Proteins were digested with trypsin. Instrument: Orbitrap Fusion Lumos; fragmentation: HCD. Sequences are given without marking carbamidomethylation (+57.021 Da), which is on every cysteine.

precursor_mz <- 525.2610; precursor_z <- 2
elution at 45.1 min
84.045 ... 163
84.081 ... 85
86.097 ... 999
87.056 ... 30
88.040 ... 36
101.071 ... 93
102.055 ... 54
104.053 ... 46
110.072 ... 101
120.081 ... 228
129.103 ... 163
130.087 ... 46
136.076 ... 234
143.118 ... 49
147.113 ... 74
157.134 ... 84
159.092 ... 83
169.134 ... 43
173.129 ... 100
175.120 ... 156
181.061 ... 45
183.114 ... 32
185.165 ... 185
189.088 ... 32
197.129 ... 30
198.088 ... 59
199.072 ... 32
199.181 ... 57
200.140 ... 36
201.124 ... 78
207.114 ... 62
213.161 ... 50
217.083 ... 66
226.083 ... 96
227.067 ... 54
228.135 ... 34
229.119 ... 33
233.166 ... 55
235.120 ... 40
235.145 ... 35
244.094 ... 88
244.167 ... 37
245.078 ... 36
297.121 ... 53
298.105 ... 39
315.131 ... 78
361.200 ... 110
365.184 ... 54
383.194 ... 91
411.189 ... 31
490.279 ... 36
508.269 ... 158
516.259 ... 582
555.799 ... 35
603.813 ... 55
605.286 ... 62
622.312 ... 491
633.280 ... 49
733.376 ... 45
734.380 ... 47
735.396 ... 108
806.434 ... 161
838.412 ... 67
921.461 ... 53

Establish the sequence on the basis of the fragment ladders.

Precursor m/z 525.2610 at 2+ works out to 1048.507 Da neutral mass.

y-ion series, C-terminus onward, starting at 19.018 (water plus a proton):
y1 175.120: +156.102 = R
y2 361.200: +186.080 = W
y3 508.269: +147.069 = F
y4 622.312: +114.043 = N
y5 735.396: +113.084 = L/I
y6 806.434: +71.038 = A
y7 921.461: +115.027 = D
From: last y ion; to: whole peptide (MH+); difference: 128.05 = Q

b ions in order from the N-terminus, measured from a proton (1.007):
b2 244.094: +243.087 = a gap that could be D + Q, or E + N, or G + W
b3 315.131: +71.037 = A

We match the spectrum to QDAINFWR, calculated mass 1048.509 Da. Note that the steps do not separate L from I.

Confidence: 0.99
Marked peaks: {"84.045": "imm(Q-NH3)", "86.097": "imm(L/I)", "87.056": "imm(N)", "88.040": "imm(D)", "101.071": "a1", "120.081": "imm(F)", "159.092": "imm(W)", "175.120": "y1", "200.140": "int(IN-CO)", "226.083": "b2-H2O", "227.067": "b2-NH3", "228.135": "int(IN)", "244.094": "b2", "297.121": "b3-H2O", "298.105": "b3-NH3", "315.131": "b3", "361.200": "y2", "411.189": "b4-NH3", "508.269": "y3", "516.259": "precursor-H2O++", "605.286": "y4-NH3", "622.312": "y4", "735.396": "y5", "806.434": "y6", "921.461": "y7"}